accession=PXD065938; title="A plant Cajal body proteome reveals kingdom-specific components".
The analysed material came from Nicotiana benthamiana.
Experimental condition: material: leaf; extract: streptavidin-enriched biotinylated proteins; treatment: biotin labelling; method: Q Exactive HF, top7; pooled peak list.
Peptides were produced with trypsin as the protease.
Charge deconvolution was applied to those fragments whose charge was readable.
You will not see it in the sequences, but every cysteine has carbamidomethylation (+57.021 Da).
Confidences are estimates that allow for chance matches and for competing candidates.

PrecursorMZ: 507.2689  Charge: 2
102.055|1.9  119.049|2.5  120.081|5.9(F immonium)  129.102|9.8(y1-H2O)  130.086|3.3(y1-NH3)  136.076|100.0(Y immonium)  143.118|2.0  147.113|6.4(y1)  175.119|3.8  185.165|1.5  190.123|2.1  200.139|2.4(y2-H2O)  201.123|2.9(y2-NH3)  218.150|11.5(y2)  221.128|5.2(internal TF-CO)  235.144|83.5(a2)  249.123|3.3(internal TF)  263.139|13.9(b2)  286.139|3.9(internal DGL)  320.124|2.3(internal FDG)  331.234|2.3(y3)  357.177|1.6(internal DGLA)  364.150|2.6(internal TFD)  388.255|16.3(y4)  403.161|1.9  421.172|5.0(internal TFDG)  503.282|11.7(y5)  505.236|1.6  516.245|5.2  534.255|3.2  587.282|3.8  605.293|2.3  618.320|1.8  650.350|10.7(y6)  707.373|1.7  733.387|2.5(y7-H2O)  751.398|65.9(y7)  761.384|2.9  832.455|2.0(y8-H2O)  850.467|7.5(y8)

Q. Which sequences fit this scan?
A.
1. YVTFDGLAK 0.99

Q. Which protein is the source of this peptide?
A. Chloroplast stem-loop binding protein of 41 kDa b, chloroplastic (LOC104229826, A0A1U7X1U7, Nicotiana sylvestris), residues 278 to 286; it is shared, with other genes numbering 1.